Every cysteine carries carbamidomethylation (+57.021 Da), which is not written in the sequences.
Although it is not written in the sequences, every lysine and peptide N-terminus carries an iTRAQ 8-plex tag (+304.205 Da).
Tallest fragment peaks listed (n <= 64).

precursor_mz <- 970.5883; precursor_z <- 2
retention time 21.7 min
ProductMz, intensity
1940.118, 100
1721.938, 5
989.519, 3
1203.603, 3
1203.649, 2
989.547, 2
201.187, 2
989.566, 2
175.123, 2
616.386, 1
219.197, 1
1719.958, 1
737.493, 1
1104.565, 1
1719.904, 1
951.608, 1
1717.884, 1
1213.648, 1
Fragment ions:
616.386,y6
951.608,b3
989.547,y9
1104.565,y10
1203.649,y11
Leading candidate: KVDMLEGVSVVR (confidence 90%)
Modifications: only the fixed ones
Elemental formula: C71[13C]14H150N22[15N]2O24S
Monoisotopic mass: 1939.1386 Da
Mass error: +12.1 ppm
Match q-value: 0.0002
Order taken from the database: M4-E6, G7-R12

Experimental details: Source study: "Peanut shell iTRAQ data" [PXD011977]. The material is from Arachis hypogaea. Conditions of this sample: run type: fraction series; material: shell; extract: high-pH reversed-phase peptide fraction; itraq channels: mixed treatment conditions. Cleaved with trypsin. Note that the instrument was TripleTOF 5600.